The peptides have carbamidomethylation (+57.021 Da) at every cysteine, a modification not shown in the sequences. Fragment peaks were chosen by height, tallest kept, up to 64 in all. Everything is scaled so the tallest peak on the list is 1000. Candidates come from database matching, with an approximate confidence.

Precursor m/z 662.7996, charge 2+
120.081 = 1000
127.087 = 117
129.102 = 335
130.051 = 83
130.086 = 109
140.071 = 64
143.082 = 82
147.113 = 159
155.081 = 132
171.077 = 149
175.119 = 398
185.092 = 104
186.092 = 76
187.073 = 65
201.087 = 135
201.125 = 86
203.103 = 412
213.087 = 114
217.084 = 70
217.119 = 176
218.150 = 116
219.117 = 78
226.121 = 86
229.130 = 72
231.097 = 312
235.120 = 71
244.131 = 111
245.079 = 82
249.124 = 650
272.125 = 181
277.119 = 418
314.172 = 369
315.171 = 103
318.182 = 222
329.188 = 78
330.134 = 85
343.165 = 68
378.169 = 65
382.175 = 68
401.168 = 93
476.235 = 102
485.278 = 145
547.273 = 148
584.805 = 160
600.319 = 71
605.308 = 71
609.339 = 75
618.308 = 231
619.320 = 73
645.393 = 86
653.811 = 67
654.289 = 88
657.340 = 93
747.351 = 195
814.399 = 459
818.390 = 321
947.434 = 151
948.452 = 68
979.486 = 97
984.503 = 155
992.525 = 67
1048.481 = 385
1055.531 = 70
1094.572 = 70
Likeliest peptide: FETEAEAAEEAK
Assignment confidence: 99%
Chemical formula: C56H85N13O24
Monoisotopic mass: 1323.5830 Da
Precursor error: +1.2 ppm
Matched intensity: 56%
Bonds covered: 9 of 11
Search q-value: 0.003
Observed mass: 1323.585 Da
Termini: one end was not made by the enzyme
Order not shown by the fragments: F1-E2
Ions assigned:
ion	m/z
y1	147.113
y2	218.150
y4	476.235
y5	547.273
y6	618.308
y7	747.351
y8	818.390
y9	947.434
y10	1048.481
b2	277.119
b3	378.169
y1-H2O	129.102
y1-NH3	130.086
y2-NH3	201.125
a2	249.124
precursor-NH3++	654.289
internal AA	143.082
internal EA	201.087
internal ET-CO	203.103
internal ET-H2O	213.087
internal ET	231.097
internal AEA	272.125
internal AEAA	343.165
internal EAEA	401.168
imm. F	120.081

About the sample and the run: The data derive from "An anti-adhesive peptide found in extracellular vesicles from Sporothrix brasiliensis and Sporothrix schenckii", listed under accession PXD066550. Organism: Sporothrix sp. Proteins were digested with trypsin. Note that the data were acquired on Orbitrap Exploris 480 with HCD fragmentation.